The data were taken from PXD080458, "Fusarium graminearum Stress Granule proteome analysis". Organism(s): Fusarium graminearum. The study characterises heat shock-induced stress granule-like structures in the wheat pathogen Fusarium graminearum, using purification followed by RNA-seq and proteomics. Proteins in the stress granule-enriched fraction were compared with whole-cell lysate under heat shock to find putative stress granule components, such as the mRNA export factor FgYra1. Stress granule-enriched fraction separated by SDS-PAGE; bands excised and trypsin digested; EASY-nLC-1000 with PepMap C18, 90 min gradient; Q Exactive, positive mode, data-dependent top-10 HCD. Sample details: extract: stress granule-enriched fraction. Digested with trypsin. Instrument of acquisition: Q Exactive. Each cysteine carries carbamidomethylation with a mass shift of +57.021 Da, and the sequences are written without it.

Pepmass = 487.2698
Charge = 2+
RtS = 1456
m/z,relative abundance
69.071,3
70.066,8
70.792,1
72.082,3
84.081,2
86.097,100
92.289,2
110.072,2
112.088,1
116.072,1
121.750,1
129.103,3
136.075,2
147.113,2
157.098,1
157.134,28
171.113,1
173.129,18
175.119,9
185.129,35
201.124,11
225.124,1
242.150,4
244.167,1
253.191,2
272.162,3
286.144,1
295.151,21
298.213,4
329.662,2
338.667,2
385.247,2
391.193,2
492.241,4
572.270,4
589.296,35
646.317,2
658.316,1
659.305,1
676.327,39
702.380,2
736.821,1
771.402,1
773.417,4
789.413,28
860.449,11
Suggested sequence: IAISPTSER
Probability correct: 99%
Alternative assignments: nothing close
Modifications: none
Chemical formula: C41H72N12O15
Mass error: +1.1 ppm
Bond coverage: 7 of 8
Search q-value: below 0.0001
Protein match: Nuclear pore complex protein Nup85 (FUG_LOCUS35099, A0A4E9DLM9)
Protein positions: 1659-1667
Residues the ladder does not order: S7-E8
Interpreted peaks: 70.066 immonium P, 86.097 immonium L/I, 112.088 immonium R-NH3, 157.134 a2, 173.129 IS-CO internal, 175.119 y1, 185.129 b2, 201.124 IS internal, 272.162 AIS internal, 286.144 y5-H2O++, 295.151 y5++, 298.213 b3, 329.662 y6-H2O++, 338.667 y6++, 385.247 b4, 391.193 y3, 492.241 y4, 572.270 y5-NH3, 589.296 y5, 658.316 y6-H2O, 659.305 y6-NH3, 676.327 y6, 771.402 y7-H2O, 789.413 y7, 860.449 y8